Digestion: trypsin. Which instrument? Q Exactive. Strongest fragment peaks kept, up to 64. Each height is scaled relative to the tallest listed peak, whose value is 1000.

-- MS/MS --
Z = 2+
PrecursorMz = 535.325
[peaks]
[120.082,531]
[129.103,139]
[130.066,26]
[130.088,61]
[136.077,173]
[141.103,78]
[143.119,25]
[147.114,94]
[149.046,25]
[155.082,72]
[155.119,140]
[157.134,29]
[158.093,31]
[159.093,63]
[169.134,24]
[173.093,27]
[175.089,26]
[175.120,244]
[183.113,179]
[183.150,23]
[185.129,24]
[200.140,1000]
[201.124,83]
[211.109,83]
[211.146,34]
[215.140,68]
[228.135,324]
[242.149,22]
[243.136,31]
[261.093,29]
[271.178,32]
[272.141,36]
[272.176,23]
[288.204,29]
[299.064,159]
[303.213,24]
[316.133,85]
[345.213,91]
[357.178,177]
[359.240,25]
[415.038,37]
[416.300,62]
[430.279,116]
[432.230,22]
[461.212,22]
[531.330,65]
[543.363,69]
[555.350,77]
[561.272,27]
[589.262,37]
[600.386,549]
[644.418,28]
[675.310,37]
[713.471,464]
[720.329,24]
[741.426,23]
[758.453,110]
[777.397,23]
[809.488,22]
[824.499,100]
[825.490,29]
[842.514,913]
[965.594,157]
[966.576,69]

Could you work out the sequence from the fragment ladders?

From precursor m/z 535.325 and charge 2+, the neutral mass comes to 1068.635 Da.

Reading the y ions from the C-terminus, with water plus a proton (19.018) as the start:
y1 175.120: +156.102 = R
y2 288.204: +113.084 = L/I
y3 359.240: +71.036 = A
y4 430.279: +71.039 = A
y5 543.363: +113.084 = L/I
y6 600.386: +57.023 = G
y7 713.471: +113.085 = L/I
y8 842.514: +129.043 = E
From the last y ion to the intact peptide (MH+): 227.13 = possibly A + R, or L/I + N, or Q + V

b series, N-terminal residue first, counted from a proton (1.007):
b2 228.135: +227.128 = possibly A + R, or L/I + N, or Q + V
b3 357.178: +129.043 = E

So far the sequence reads {227.128}ELGLAALR, with masses in place of the unread parts. Read L as L or I.

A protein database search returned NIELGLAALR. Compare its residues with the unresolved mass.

227.128 Da is NI, whose residues add up to 227.127.
Total: 1068.629 Da calculated, 1068.635 Da from the precursor.

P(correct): 99%
Explained peaks: 157.134 int LA-CO | 158.093 y(1)-NH3 | 175.120 y(1) | 185.129 int LA | 200.140 a(2) | 211.109 b(2)-NH3 | 215.140 int IE-CO | 228.135 b(2) | 242.149 int GLA | 243.136 int IE | 271.178 y(2)-NH3 | 288.204 y(2) | 357.178 b(3) | 359.240 y(3) | 430.279 y(4) | 543.363 y(5) | 600.386 y(6) | 713.471 y(7) | 824.499 y(8)-H2O | 825.490 y(8)-NH3 | 842.514 y(8)